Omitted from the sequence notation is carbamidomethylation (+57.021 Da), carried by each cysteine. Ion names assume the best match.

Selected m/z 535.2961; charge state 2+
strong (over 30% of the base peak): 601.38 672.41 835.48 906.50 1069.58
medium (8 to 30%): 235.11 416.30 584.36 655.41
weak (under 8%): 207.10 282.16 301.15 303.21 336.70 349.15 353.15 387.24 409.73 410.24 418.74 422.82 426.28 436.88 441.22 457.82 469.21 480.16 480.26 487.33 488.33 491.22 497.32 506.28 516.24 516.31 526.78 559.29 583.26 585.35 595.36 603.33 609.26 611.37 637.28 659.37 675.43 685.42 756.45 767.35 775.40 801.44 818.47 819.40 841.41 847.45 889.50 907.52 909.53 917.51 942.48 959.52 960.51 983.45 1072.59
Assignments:
| m/z | ion |
|---|---|
| 303.21 | y2 |
| 416.30 | y3 |
| 487.33 | y4 |
| 601.38 | y5 |
| 672.41 | y6 |
| 835.48 | y7 |
| 469.21 | b4 |
| 583.26 | b5 |
| 584.36 | y5-17 |
| 818.47 | y7-17 |
| 409.73 | y7-17(2+) |
| 889.50 | y8-17 |
| 526.78 | precursor-17(2+) |
| 1069.58 | precursor |
| 349.15 | internal YAN |
Candidates:
#1 YAYANAIKR (confidence 0.99)
Mods: none | Molecular formula: C49H76N14O13 | Mass error: +5.6 ppm | Bond coverage: 6 of 8 | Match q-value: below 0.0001 | Protein match: Tetratricopeptide repeat-containing protein (SAMN05444388_10994, A0A1M5S280) | Position in protein: 76-84 | Residues whose order the peaks leave open: Y1-A2, K8-R9

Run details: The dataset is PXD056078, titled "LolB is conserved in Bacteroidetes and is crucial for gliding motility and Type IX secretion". Sampled organism(s): Flavobacterium johnsoniae. Proteins were proteolysed with trypsin. The spectra were recorded on timsTOF Pro.